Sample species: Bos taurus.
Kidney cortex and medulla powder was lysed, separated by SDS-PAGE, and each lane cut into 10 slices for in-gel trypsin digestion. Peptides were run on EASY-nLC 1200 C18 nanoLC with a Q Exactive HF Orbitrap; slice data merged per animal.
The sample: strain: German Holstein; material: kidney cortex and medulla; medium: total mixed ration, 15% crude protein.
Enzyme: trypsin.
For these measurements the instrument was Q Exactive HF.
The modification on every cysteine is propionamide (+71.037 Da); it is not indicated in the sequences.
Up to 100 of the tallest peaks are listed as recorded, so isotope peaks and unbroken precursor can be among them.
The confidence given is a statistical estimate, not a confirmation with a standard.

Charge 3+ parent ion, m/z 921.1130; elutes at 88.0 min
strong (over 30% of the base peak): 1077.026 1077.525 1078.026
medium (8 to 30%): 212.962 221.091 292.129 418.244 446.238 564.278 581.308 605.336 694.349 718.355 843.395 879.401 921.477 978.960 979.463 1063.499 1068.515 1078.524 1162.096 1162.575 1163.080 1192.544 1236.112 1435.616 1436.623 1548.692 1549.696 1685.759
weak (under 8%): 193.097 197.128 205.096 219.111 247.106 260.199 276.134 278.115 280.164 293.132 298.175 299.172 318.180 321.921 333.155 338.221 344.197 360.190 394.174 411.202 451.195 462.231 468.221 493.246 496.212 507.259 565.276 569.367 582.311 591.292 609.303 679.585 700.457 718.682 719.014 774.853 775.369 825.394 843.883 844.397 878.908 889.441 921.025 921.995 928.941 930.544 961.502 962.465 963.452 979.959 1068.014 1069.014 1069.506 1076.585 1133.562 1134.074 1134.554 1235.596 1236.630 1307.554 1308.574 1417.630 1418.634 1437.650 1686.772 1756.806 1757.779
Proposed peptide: YGAFGLPVTVAHLQDETHMLFGSDR [good, 90%]
Mass error: -5.7 ppm | Explained intensity: 68% | Backbone bonds with an ion: 16 of 24 | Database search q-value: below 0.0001 | Source protein: Glutathione S-transferase kappa (GSTK1, A0AAA9TW47) | Observed mass: 2760.317 Da | Order taken from the database: Y1-G2, P7-V8, T9-V10, L20-R25
Fragment matches: 193.097: a2 | 197.128: int. PV | 205.096: int. FG | 219.111: int. AF | 221.091: b2 | 276.134: int. GAF | 280.164: int. PVT-18 | 292.129: b3 | 293.132: b3 iso1 | 298.175: int. PVT | 318.180: int. FGL | 333.155: int. GAFG | 468.221: a5 | 496.212: b5 | 581.308: a6 | 582.311: a6 iso1 | 591.292: b6-18 | 605.336: int. PVTVAH | 609.303: b6 | 694.349: y6 | 774.853: y13^2 | 825.394: y7 | 843.395: y14^2 | 878.908: y15^2 | 962.465: y8 | 978.960: y17^2 | 979.463: y17^2 iso1 | 979.959: y17^2 iso2 | 1063.499: y9 | 1068.014: y19-18^2 | 1068.515: y19-18^2 iso1 | 1069.014: y19-18^2 iso2 | 1076.585: b11 | 1077.026: y19^2 | 1077.525: y19^2 iso1 | 1078.026: y19^2 iso2 | 1078.524: y19^2 iso3 | 1133.562: y20^2 | 1162.096: y21^2 | 1192.544: y10 | 1235.596: y22^2 | 1307.554: y11 | 1417.630: y12-18 | 1418.634: y12-18 iso1 | 1435.616: y12 | 1436.623: y12 iso1 | 1548.692: y13 | 1549.696: y13 iso1 | 1685.759: y14 | 1686.772: y14 iso1 | 1756.806: y15